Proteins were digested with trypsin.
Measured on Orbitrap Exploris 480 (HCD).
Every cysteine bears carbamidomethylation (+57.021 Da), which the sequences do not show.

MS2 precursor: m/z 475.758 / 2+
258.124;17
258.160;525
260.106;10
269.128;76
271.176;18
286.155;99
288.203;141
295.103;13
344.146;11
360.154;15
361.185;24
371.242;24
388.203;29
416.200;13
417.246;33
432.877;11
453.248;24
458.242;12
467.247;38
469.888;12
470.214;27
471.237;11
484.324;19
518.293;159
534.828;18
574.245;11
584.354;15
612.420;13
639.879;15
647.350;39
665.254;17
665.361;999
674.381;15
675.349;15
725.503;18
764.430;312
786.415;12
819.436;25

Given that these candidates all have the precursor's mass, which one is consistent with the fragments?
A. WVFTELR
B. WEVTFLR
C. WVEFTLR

Candidate A, WVFTELR. Matched b and y ions per candidate: 6 for A, 2 for B and 4 for C.

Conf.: 99%
Peak annotations:
- 258.160: a2+
- 271.176: y2-NH3+
- 286.155: b2+
- 288.203: y2+
- 417.246: y3+
- 467.247: parent-NH3++
- 518.293: y4+
- 647.350: y5-H2O+
- 665.361: y5+
- 764.430: y6+